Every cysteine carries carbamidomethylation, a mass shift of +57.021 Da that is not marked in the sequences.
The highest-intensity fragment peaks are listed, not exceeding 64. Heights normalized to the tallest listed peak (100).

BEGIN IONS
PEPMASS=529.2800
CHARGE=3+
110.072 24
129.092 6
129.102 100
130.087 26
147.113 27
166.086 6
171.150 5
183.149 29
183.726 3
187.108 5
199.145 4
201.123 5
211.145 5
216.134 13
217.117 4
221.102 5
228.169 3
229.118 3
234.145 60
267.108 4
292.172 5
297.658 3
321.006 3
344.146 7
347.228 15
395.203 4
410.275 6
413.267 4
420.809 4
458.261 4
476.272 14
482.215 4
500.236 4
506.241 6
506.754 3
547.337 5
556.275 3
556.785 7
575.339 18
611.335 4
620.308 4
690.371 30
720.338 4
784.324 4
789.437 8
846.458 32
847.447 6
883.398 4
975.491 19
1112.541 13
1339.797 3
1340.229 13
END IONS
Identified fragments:
y1 147.113
y2 234.145
y3 347.228
y4 476.272
y5 575.339
y6 690.371
y7 789.437
y8 846.458
y9 975.491
y10 1112.541
y10++ 556.785
b2 228.169
b5 611.335
b9++ 506.241
b11++ 620.308
y1-H2O 129.102
y1-NH3 130.087
y2-H2O 216.134
y2-NH3 217.117
y4-H2O 458.261
b2-NH3 211.145
b4-CH4SO 410.275
b5-CH4SO 547.337
b5-NH3++ 297.658
internal VV-CO 171.150
internal VV 199.145
internal IS 201.123
internal VE 229.118
internal HE 267.108
internal DVE 344.146
imm H 110.072
Potential peptides:
#1 KVVM(ox)HEGVDVEISK	near certain, 99%
Mods: oxidation on M4; Calculated monoisotopic mass: 1584.8181 Da; Backbone bonds with an ion: 11 of 13; Protein: Large ribosomal subunit protein uL6 alpha-beta domain-containing protein (BJF96_g2285, A0A2J8ETP8); Stretches of unproven order: K1-V2, V3-M4

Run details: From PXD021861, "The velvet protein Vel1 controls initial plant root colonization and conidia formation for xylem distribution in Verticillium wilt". Material from Verticillium dahliae JR2 was analysed. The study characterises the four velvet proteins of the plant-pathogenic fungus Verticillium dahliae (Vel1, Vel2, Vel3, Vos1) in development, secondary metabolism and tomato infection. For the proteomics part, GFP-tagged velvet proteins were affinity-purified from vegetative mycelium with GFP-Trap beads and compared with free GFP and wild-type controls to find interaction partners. Recorded for this sample: strain: JR2; material: mycelium; medium: potato dextrose medium; time: 72 h growth; extract: GFP-Trap affinity pull-down. Enzyme used for proteolysis: trypsin. Data were collected on Q Exactive HF. The peak lists were processed by MaxQuant, which moves fragments of known charge to their 1+ m/z.